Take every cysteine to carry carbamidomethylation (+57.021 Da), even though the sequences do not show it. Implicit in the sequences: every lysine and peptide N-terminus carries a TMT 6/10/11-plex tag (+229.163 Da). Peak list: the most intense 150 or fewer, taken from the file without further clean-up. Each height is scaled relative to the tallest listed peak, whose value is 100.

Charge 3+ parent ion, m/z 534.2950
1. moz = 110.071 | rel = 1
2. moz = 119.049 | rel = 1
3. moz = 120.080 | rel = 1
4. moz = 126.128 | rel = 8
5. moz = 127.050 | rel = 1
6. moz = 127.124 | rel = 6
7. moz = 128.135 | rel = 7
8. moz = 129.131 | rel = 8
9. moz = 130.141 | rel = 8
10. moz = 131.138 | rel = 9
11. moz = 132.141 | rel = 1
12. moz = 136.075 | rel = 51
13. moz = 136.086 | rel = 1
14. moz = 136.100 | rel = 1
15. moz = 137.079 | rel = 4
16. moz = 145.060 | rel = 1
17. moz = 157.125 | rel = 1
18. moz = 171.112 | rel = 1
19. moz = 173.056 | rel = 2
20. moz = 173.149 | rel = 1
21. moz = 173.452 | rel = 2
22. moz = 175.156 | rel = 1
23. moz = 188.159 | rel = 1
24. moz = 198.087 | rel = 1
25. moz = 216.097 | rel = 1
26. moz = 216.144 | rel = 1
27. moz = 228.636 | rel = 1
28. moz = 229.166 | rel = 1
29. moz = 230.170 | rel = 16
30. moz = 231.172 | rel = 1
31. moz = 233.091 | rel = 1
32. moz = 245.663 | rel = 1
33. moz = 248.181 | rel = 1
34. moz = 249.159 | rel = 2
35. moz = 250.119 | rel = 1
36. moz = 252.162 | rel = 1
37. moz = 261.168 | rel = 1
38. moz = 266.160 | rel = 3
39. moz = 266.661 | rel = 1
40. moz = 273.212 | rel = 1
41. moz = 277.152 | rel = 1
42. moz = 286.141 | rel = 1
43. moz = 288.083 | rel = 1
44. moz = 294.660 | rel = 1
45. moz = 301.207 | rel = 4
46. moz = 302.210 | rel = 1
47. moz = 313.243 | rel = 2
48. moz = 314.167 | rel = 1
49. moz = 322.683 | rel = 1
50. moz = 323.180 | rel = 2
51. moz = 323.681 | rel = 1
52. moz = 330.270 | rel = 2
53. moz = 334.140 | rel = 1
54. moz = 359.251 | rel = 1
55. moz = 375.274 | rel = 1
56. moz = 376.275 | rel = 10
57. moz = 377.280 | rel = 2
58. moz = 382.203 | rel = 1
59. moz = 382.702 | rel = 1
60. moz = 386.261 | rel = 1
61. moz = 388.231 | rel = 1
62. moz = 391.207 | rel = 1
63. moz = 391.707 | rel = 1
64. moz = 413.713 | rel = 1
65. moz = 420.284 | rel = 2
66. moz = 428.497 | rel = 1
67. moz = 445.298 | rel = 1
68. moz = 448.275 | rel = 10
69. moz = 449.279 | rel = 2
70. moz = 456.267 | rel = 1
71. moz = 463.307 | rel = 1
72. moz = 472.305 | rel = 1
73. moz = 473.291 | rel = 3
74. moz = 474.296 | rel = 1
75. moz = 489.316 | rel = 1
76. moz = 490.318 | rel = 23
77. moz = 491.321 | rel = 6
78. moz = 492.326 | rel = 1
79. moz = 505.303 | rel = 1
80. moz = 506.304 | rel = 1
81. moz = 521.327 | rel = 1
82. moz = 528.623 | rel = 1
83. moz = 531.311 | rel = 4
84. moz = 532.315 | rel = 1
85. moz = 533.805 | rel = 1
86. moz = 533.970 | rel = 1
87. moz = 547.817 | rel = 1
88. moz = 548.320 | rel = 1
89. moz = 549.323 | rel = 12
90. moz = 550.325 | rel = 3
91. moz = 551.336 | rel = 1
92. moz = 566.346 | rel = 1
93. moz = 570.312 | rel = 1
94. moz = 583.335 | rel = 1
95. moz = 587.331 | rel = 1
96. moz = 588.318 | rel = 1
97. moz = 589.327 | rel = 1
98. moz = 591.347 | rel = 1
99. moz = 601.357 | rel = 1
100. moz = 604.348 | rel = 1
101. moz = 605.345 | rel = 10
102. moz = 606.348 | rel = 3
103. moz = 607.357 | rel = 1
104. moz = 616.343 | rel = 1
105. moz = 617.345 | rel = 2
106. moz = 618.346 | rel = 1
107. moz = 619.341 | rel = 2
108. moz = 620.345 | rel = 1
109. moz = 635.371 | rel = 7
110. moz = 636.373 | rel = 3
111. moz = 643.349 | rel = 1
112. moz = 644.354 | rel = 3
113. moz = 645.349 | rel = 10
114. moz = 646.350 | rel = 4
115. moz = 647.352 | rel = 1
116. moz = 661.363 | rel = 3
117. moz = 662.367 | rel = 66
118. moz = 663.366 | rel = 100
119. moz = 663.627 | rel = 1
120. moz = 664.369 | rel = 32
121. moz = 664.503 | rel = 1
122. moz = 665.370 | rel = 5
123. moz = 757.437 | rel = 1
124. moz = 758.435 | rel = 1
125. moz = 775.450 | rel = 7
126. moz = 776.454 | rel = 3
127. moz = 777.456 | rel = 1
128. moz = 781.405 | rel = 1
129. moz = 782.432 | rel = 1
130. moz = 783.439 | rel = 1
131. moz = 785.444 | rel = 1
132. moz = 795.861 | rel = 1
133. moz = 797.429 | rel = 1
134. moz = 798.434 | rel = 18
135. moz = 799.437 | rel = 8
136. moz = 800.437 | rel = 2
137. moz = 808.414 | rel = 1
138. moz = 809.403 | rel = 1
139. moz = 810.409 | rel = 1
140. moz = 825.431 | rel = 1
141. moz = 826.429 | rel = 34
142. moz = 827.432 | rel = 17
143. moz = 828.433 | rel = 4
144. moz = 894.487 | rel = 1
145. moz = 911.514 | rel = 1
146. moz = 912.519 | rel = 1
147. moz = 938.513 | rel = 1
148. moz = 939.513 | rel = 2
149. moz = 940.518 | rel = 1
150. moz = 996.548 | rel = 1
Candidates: {"AFTNYLGDNK": "99%"}
Mods: only the fixed ones; Molecular formula: C67[13C]8H115N15[15N]2O21; Calculated monoisotopic mass: 1599.8663 Da; Precursor mass error: -1.9 ppm; Backbone bonds with an ion: 9 of 9; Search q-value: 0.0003; Neutral mass: 1599.863 Da; Residues whose order the peaks leave open: none
Fragment ions: imm(F) 120.080, reporter 126.128, reporter 127.124, reporter 128.135, reporter 129.131, reporter 130.141, reporter 131.138, reporter iso1 132.141, imm(Y) 136.075, imm(Y) iso1 137.079, internal-GD-CO 145.060, internal-LG 171.112, internal-GD 173.056, internal-TN-H2O 198.087, internal-TN 216.097, cleaved tag 230.170, cleaved tag iso1 231.172, y(2)++ 245.663, internal-YL-CO 249.159, a(1) 273.212, internal-YL 277.152, internal-LGD 286.141, y(3)-NH3++ 294.660, b(1) 301.207, b(1) iso1 302.210, y(4)-H2O++ 322.683, y(1)-NH3 359.251, y(1) 376.275, y(1) iso1 377.280, y(5)++ 388.231, a(2) 420.284, b(2) 448.275, b(2) iso1 449.279, y(2)-H2O 472.305, y(2)-NH3 473.291, y(2)-NH3 iso1 474.296, y(2) 490.318, y(2) iso1 491.321, y(2) iso2 492.326, a(3) 521.327, precursor-NH3+++ 528.623, b(3)-H2O 531.311, b(3)-H2O iso1 532.315, b(3) 549.323, b(3) iso1 550.325, y(3)-H2O 587.331, y(3)-NH3 588.318, y(3) 605.345, y(3) iso1 606.348, y(3) iso2 607.357, a(4) 635.371, a(4) iso1 636.373, y(4)-H2O 644.354, b(4)-H2O 645.349, b(4)-H2O iso1 646.350, b(4)-H2O iso2 647.352, y(4) 662.367, b(4) 663.366, b(4) iso1 664.369, b(4) iso2 665.370, y(5)-H2O 757.437, y(5) 775.450, y(5) iso1 776.454, y(5) iso2 777.456, a(5) 798.434, a(5) iso1 799.437, a(5) iso2 800.437, b(5)-H2O 808.414, b(5)-NH3 809.403, b(5)-NH3 iso1 810.409, b(5) 826.429, b(5) iso1 827.432, b(5) iso2 828.433, a(6) 911.514, a(6) iso1 912.519, y(6) 938.513, b(6) 939.513, b(6) iso1 940.518

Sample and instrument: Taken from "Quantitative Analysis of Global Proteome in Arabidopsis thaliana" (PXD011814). The origin of the sample is Arabidopsis thaliana. Recorded for this sample: material: seedling. Digestion protease: trypsin. Which instrument and fragmentation? Q Exactive and HCD.